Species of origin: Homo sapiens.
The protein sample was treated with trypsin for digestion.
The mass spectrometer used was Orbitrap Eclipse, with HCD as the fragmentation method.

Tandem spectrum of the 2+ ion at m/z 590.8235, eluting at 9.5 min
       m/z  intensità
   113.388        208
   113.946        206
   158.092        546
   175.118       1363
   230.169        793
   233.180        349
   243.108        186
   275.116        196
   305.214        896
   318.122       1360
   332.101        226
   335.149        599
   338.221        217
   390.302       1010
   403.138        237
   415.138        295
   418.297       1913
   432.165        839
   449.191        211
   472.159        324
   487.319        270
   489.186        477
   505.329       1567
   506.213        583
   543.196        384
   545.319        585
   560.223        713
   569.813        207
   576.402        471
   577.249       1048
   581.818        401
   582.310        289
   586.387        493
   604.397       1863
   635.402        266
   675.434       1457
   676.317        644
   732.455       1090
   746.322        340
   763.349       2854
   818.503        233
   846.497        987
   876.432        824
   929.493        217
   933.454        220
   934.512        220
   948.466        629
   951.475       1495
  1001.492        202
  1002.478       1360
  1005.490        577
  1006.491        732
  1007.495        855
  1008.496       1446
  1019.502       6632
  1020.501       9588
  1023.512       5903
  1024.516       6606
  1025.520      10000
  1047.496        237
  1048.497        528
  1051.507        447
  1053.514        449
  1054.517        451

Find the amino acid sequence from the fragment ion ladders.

Charge 2+ and m/z 590.8235 put the neutral mass of the precursor at 1179.632 Da.

Stepping through the y ions from the C-terminus, beginning from water plus a proton (19.018):
y1 175.118: +156.100 = R
y2 335.149: +160.031 = C(+57.02)
y3 449.191: +114.042 = N
y4 506.213: +57.022 = G
y5 577.249: +71.036 = A
y6 676.317: +99.068 = V
y7 763.349: +87.032 = S
MH+ minus the last y ion: 417.29 = L/I with the terminal +304.21

The b series is read from the N-terminus and starts from a proton (1.007):
b1 418.297: +417.290 = L/I with the terminal +304.21
b2 505.329: +87.032 = S
b3 604.397: +99.068 = V
b4 675.434: +71.037 = A
b5 732.455: +57.021 = G
b6 846.497: +114.042 = N
Last b -> MH+ - H2O (whole peptide): 316.13 = tentatively C(+57.02) + R, order unknown

The match is [+304.2071]-LSVAGNC[+57.0215]R (calculated mass 1179.635 Da). The mass differences alone cannot distinguish L from I.

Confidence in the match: 0.99
Matched peaks:
ion	m/z
y1-NH3	158.092
y1	175.118
internal-AGN	243.108
intact tag	305.214
y2-NH3	318.122
internal-GNC[+57.0215]	332.101
y2	335.149
a1	390.302
internal-AGNC[+57.0215]	403.138
b1	418.297
y3-NH3	432.165
y3	449.191
b2-H2O	487.319
y4-NH3	489.186
b2	505.329
y4	506.213
y5-NH3	560.223
a3	576.402
y5	577.249
parent-H2O²⁺	581.818
parent-NH3²⁺	582.310
b3-H2O	586.387
b3	604.397
b4	675.434
y6	676.317
b5	732.455
y7-NH3	746.322
y7	763.349
a6	818.503
b6	846.497